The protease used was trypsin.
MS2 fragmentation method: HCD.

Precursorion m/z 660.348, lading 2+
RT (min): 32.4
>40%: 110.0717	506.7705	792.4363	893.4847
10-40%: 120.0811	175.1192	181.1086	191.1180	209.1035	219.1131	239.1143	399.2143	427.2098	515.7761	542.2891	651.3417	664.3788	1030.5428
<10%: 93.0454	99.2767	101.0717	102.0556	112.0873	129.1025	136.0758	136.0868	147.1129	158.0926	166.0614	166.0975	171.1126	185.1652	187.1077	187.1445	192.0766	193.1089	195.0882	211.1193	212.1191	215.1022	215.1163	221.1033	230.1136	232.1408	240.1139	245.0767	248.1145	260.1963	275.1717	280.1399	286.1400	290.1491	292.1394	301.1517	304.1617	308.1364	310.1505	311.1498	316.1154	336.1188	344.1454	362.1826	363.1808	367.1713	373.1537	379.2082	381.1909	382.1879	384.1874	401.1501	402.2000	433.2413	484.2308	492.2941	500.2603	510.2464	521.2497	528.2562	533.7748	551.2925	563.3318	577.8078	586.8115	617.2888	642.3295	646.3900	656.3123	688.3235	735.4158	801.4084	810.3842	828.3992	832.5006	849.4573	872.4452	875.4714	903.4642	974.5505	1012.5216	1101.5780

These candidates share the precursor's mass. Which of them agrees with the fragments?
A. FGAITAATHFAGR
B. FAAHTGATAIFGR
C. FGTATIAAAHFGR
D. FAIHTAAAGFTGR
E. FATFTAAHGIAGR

Option: B; peptide: FAAHTGATAIFGR. Number of matched b and y ions: 3 for A, 20 for B, 4 for C, 6 for D and 6 for E.

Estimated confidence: high, 99%
What each peak is: H immonium 110.0717, y9 893.4847, y8 792.4363, y10-H2O²⁺ 506.7705, AH internal 209.1035, F immonium 120.0811, b2 219.1131, y10²⁺ 515.7761, precursor-H2O²⁺ 651.3417, a4 399.2143, y11-H2O²⁺ 542.2891, AH-CO internal 181.1086, HT internal 239.1143, y1 175.1192, a2 191.1180, b4 427.2098, y10 1030.5428, y6 664.3788, b5 528.2562, y7 735.4158, y3 379.2082, y11 1101.5780, y9-H2O 875.4714, y3-NH3 362.1826, y11²⁺ 551.2925, y12-H2O²⁺ 577.8078, AHT internal 310.1505, y5 563.3318, y12²⁺ 586.8115, y2 232.1408, TAIF internal 433.2413, AAH internal 280.1399, y1-NH3 158.0926, b5-H2O 510.2464, R-NH3 immonium 112.0873, GATA internal 301.1517, y4 492.2941, a5 500.2603, b9 828.3992, b3 290.1491, b7 656.3123, b9-H2O 810.3842, AHT-H2O internal 292.1394, AHTG internal 367.1713, HT-CO internal 211.1193, HT-H2O internal 221.1033, y2-NH3 215.1163, TGA internal 230.1136, AAHT internal 381.1909